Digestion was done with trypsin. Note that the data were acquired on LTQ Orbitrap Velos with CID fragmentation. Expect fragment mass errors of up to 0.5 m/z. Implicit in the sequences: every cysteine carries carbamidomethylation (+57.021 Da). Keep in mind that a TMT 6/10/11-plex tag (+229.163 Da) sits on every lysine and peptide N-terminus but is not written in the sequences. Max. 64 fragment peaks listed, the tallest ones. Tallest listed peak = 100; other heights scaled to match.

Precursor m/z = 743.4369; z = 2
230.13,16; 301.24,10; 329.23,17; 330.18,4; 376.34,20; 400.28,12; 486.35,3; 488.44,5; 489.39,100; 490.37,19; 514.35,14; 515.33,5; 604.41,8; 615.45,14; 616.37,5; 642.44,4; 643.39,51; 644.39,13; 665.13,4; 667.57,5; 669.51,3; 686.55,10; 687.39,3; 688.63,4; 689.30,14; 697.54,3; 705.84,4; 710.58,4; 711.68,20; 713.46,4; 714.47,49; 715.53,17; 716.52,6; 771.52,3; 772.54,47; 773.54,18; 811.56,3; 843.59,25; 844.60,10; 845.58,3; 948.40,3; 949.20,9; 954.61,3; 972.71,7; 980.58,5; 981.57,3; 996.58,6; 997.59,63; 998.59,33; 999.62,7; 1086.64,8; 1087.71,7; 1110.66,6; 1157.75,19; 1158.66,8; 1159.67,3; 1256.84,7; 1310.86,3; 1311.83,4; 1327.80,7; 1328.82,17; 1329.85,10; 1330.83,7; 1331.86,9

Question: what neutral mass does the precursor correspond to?
Neutral mass = 2 × (m/z − 1.00728) = 1484.859 Da.

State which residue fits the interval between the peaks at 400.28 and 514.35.
The separation is 114.07, consistent with asparagine (N) at residue mass 114.04.

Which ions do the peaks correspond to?
y1 = 376.34 | y2 = 489.39 | y3 = 604.41 | y5 = 772.54 | y6 = 843.59 | y7 = 972.71 | y8 = 1086.64 | y9 = 1157.75 | b1 = 329.23 | b2 = 400.28 | b3 = 514.35 | b4 = 643.39 | b5 = 714.47 | b6 = 811.56 | b8 = 997.59 | b9 = 1110.66 | y7-H2O = 954.61 | b5-NH3 = 697.54 | b8-NH3 = 980.58 | a1 = 301.24 | a3 = 486.35 | a4 = 615.45 | y2+i = 490.37 | b3+i = 515.33 | b4+i = 644.39 | b5+i = 715.53 | y5+i = 773.54 | y6+i = 844.60 | b8-NH3+i = 981.57 | b8+i = 998.59 | y8+i = 1087.71 | y9+i = 1158.66

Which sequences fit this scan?
1. VANEAPADIK [0.99]

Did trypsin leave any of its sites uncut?
None present.

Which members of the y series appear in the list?
y1, y2, y3, y5, y6, y7, y8 and y9.

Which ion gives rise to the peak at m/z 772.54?
m/z 772.54 is identified as y5, representing the last 5 residues (PADIK), charge 1+.

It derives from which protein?
Uncharacterized protein (PECAL_3P12240, A0A8J2X268), residues 3670 to 3679; number of other genes with the same peptide: 2.